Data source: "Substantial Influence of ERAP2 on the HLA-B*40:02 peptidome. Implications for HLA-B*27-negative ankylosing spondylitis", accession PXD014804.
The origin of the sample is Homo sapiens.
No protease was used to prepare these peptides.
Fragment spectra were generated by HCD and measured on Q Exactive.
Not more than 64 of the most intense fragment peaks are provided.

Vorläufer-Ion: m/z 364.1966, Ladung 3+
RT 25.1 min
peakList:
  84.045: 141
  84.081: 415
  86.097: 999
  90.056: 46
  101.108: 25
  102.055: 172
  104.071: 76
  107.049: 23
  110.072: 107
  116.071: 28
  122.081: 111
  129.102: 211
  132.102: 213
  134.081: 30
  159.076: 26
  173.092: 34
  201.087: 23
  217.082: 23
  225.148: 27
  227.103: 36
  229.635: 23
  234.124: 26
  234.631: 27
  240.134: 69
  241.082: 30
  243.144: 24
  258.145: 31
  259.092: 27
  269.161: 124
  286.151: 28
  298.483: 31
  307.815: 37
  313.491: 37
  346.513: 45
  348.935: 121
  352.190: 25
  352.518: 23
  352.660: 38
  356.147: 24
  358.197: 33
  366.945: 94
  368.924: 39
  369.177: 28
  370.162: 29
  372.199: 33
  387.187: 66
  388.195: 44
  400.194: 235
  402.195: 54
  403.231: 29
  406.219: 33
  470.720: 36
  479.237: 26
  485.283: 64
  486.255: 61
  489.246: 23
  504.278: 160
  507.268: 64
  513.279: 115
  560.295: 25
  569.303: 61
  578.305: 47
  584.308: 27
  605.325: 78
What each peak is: 84.05 is imm(E-H2O), 84.08 is imm(K-NH3), 86.10 is imm(L/I), 101.11 is a1, 102.06 is imm(E), 132.10 is y1, 173.09 is b3^2, 229.64 is b4^2, 240.13 is b2-H2O, 258.15 is b2, 358.20 is precursor-H2O^3, 387.19 is b6^2, 504.28 is y4, 569.30 is b5-H2O
Sequence: KESIEWVSI 0.75 / KEEVTTREV 0.10
More than one peptide fits the precursor and some of the fragments.
Neutral mass: 1089.568 Da